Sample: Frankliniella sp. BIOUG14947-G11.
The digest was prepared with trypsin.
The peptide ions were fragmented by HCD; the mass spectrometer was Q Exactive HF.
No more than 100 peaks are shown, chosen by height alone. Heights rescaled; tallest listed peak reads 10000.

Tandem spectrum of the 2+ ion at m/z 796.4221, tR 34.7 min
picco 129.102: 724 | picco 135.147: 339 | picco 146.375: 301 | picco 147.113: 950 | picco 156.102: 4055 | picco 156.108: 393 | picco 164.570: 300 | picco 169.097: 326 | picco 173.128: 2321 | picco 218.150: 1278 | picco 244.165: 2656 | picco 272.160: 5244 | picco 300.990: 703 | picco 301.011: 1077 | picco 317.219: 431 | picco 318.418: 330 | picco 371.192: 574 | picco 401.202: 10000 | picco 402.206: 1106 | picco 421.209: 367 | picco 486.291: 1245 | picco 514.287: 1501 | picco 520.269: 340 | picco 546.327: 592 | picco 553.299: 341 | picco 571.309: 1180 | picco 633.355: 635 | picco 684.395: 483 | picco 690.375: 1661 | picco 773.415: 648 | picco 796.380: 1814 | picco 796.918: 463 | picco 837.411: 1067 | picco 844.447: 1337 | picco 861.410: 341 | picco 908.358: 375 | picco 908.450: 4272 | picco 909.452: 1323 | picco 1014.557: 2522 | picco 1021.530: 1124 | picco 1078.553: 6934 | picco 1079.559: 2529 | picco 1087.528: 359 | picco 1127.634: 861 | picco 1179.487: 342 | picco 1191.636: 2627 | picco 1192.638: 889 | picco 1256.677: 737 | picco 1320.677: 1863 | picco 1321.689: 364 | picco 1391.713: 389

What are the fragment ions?
147.113 -> y1+, 218.150 -> y2+, 317.219 -> y3+, 546.327 -> y6+, 633.355 -> y7+, 690.375 -> y8+, 837.411 -> y9+, 908.450 -> y10+, 1021.530 -> y11+, 1078.553 -> y12+, 1191.636 -> y13+, 1320.677 -> y14+, 1391.713 -> y15+, 272.160 -> b2+, 401.202 -> b3+, 514.287 -> b4+, 571.309 -> b5+, 684.395 -> b6+, 129.102 -> y1-H2O+, 773.415 -> y9-CH4SO+, 844.447 -> y10-CH4SO+, 1014.557 -> y12-CH4SO+, 1127.634 -> y13-CH4SO+, 1256.677 -> y14-CH4SO+, 553.299 -> b5-H2O+, 173.128 -> a1+, 244.165 -> a2+, 486.291 -> a4+, 371.192 -> internal AEIG, 402.206 -> b3+ M+1, 909.452 -> y10+ M+1, 1079.559 -> y12+ M+1, 1192.638 -> y13+ M+1, 1321.689 -> y14+ M+1

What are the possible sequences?
K(+72.02)AEIGIAM(+15.99)GSGTAVAK (confidence 90%)